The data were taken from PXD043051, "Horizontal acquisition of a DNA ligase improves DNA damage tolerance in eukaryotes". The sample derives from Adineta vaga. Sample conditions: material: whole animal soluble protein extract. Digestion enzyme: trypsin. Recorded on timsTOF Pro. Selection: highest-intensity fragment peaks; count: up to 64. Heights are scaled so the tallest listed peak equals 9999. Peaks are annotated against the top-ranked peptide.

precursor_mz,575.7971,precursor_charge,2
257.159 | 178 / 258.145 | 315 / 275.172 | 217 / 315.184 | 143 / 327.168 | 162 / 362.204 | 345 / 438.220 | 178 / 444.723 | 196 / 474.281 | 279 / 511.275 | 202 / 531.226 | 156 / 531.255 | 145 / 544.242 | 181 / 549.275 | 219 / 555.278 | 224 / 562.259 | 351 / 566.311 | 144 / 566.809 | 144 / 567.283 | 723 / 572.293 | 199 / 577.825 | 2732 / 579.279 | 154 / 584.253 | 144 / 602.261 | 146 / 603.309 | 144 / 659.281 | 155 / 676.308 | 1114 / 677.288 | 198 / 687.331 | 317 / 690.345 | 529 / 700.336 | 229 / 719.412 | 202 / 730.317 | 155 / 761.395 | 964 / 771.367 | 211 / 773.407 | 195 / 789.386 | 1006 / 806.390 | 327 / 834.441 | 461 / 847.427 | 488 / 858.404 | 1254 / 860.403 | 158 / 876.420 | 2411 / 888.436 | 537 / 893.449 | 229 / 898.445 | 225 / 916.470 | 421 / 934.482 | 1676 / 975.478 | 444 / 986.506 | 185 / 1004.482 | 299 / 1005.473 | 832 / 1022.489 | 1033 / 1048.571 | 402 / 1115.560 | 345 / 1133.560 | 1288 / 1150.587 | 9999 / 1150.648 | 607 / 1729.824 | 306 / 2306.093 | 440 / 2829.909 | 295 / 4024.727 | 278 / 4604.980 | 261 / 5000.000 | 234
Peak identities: 1150.587 = precursor | 876.420 = b7 | 858.404 = b7-H2O | 676.308 = b5 | 789.386 = b6 | 761.395 = a6 | 567.283 = precursor-NH3²⁺ | 847.427 = y7-H2O | 562.259 = b4 | 362.204 = y3 | 258.145 = y2-NH3 | 1004.482 = b8 | 275.172 = y2 | 771.367 = b6-H2O | 511.275 = y8²⁺ | 544.242 = b4-H2O | 257.159 = y2-H2O | 659.281 = b5-NH3
Leading candidate: ERFENLSQK
Chance of being right: 99%
Precursor error: +1.6 ppm | Bonds covered: 6 of 8 | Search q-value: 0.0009 | Measured neutral mass: 1149.580 Da | Order not shown by the fragments: R2-E4